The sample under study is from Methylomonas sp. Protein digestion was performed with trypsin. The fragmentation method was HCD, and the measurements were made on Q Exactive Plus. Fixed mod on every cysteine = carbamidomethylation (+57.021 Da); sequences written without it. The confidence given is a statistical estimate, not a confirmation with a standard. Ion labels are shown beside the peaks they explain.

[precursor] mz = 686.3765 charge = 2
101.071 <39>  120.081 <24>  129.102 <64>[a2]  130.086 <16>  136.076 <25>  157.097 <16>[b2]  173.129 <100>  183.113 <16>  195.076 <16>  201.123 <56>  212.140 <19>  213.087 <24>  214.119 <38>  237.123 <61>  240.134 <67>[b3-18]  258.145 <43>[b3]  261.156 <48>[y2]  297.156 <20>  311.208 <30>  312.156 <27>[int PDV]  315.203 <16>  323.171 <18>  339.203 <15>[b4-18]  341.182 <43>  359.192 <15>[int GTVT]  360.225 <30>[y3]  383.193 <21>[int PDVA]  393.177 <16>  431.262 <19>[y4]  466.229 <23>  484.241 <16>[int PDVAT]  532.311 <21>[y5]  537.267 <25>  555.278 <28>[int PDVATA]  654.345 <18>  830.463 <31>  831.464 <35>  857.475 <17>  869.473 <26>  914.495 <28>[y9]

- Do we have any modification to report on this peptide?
  Negative.

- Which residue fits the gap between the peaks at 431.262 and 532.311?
  Gap: 101.049 | Match: threonine (T) | Residue mass: 101.048

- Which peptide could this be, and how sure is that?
  VGTVTPDVATAVKN
Probability correct: 0.99

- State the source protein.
  Large ribosomal subunit protein uL1 (rplA, A0A177PI69, Methylomonas koyamae), residues 142 to 155.